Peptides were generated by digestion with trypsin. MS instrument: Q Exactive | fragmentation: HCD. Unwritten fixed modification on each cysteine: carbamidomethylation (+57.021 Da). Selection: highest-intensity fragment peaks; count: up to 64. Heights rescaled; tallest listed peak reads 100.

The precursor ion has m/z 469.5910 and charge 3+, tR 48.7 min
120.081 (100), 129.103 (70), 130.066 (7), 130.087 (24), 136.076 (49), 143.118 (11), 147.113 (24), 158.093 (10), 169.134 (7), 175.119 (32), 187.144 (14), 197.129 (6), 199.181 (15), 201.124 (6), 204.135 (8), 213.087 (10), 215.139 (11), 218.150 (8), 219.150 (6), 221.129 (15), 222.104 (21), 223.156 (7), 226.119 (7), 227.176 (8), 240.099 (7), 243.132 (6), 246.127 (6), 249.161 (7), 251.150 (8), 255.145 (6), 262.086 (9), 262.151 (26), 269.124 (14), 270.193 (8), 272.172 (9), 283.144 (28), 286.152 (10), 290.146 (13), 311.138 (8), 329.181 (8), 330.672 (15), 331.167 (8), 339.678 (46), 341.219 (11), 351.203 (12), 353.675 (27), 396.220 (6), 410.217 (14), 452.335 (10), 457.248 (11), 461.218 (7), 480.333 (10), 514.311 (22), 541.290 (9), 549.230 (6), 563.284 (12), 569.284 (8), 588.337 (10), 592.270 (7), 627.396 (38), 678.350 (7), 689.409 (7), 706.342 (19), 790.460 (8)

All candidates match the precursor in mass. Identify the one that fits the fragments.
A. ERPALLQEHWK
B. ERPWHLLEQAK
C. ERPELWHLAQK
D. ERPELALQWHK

Answer: B
In terms of matched b and y ions, the counts are 2 for A, 8 for B, 2 for C and 2 for D.

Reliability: very strong
Matched peaks: 129.10: y1-H2O, 130.09: y1-NH3, 147.11: y1, 201.12: y2-NH3, 218.15: y2, 269.12: b2-NH3, 286.15: b2, 329.18: y3-NH3, 353.68: b5²⁺, 410.22: b6²⁺, 541.29: a4, 569.28: b4, 588.34: y5, 678.35: a5, 706.34: b5